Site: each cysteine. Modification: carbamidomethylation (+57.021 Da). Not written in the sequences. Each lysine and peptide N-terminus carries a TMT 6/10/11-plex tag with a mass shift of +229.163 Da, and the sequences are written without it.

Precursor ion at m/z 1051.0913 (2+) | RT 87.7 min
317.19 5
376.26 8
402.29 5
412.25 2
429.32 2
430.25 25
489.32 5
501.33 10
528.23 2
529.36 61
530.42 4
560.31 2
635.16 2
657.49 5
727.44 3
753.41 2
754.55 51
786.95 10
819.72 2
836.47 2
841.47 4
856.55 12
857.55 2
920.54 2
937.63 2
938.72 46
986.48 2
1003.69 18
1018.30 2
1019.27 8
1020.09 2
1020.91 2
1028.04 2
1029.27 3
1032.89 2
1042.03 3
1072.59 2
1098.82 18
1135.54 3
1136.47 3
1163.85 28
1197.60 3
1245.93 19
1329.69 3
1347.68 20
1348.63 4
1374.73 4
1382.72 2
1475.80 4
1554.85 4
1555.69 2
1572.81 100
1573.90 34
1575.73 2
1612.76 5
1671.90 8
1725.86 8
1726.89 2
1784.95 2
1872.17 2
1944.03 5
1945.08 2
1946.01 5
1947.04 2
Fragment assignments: {"376.26": "y1 +K", "489.32": "y2 +L", "560.31": "y3 +A", "657.49": "y4 +P", "754.55": "y5 +P", "841.47": "y6 +S", "938.72": "y7 +P", "1374.73": "y10 +EFC", "1475.80": "y11 +T", "1572.81": "y12 +P", "786.95": "y12(2+)", "1671.90": "y13 +V", "836.47": "y13(2+)", "1784.95": "y14 +L", "317.19": "b1 +S", "430.25": "b2 +L", "529.36": "b3 +V", "727.44": "b5 +PT", "856.55": "b6 +E", "1003.69": "b7 +F", "1347.68": "b10 +CPS", "1612.76": "b13 +PPA", "1725.86": "b14 +L", "920.54": "y7-H2O", "1554.85": "y12-H2O", "412.25": "b2-H2O", "1329.69": "b10-H2O", "402.29": "a2", "501.33": "a3", "1135.54": "a8", "1042.03": "p-H2O(2+)", "530.42": "b3 iso1", "857.55": "b6 iso1", "1348.63": "b10 iso1", "1555.69": "y12-H2O iso1", "1573.90": "y12 iso1", "1726.89": "b14 iso1"}
Proposed peptides: {"SLVPTEFCPSPPALK": 0.99}
Modified residues: only the fixed ones; Mass error: -0.7 ppm; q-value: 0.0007; Protein match: Complement component C7 (C7, P10643); Location: 564-578; Neutral mass: 2100.168 Da; Stretches of unproven order: none

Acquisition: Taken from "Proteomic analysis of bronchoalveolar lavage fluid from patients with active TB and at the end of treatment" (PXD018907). Sample source (organism): Homo sapiens. The sample: material: bronchoalveolar lavage fluid supernatant; mixed groups: active TB pretreatment and end of treatment in one TMT set; extract: albumin and IgG depleted, C18 StageTip fractionated peptides; fraction: fraction 8. The peptides come from proteins digested with trypsin. Precursors were fragmented using CID; instrument: Orbitrap Fusion Lumos. Fragments were measured at unit resolution, so match them within 0.5 m/z.